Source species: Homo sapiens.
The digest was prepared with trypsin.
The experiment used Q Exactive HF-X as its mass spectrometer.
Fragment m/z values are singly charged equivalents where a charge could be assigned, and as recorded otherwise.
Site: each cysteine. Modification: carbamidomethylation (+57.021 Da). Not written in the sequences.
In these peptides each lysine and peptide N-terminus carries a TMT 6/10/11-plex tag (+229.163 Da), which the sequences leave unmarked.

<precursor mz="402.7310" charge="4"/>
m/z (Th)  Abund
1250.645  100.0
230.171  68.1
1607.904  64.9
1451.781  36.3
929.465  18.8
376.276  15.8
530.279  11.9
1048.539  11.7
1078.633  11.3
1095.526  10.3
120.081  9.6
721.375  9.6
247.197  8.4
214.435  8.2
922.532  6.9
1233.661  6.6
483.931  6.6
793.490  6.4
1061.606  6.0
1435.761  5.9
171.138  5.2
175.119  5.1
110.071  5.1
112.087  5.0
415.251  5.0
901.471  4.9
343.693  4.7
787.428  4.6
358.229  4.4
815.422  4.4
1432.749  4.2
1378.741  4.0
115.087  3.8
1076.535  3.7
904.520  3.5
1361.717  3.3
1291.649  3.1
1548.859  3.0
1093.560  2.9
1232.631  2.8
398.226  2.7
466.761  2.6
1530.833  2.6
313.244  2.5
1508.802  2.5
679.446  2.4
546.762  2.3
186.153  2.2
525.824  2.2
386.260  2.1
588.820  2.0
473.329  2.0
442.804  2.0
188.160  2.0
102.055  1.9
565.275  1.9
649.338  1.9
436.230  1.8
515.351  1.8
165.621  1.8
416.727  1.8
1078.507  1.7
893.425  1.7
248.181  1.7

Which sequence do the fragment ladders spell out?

Precursor: m/z 402.7310; charge: 4+; neutral mass: 1606.895 Da.

Stepping through the y ions from the C-terminus, beginning from water plus a proton (19.018):
y1 376.276: +357.258 = K(+229.16)
y3 679.446: +303.170 = possibly F + R (order not shown)
y4 793.490: +114.044 = N
y5 922.532: +129.042 = E
y6 1078.633: +156.101 = R
Going from the last y ion to the whole peptide (MH+): 529.27 = possibly H + Y, or N + W, after taking off the terminal +229.16 (order not shown)

Stepping through the b ions from the N-terminus, beginning from a proton (1.007):
b1 358.229: +357.222 = Q with the terminal +229.16
b2 415.251: +57.022 = G
b3 530.279: +115.028 = D
b5 815.422: +285.143 = possibly E + R, or V + W (order not shown)
b6 929.465: +114.043 = N
b7 1076.535: +147.070 = F
b8 1232.631: +156.096 = R
Whole peptide (MH+, less water) minus the last b ion: 357.26 = K(+229.16)

Peptide: QGDRENFRK | calculated mass: 1606.895 Da.

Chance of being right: 0.99
Fragment ions: cleaved tag at 230.171 | precursor at 1607.904 | b6 at 929.465 | y1 at 376.276 | b3 at 530.279 | a7 at 1048.539 | y6 at 1078.633 | immonium F at 120.081 | y5 at 922.532 | y8-NH3 at 1233.661 | y4 at 793.490 | y6-NH3 at 1061.606 | immonium R-NH3 at 112.087 | b2 at 415.251 | a6 at 901.471 | b4^2+ at 343.693 | a5 at 787.428 | b1 at 358.229 | b5 at 815.422 | b7 at 1076.535 | y5-H2O at 904.520 | b8 at 1232.631 | precursor-H2O^4+ at 398.226 | y3 at 679.446 | y7-NH3^2+ at 588.820 | immonium E at 102.055 | y2-NH3 at 515.351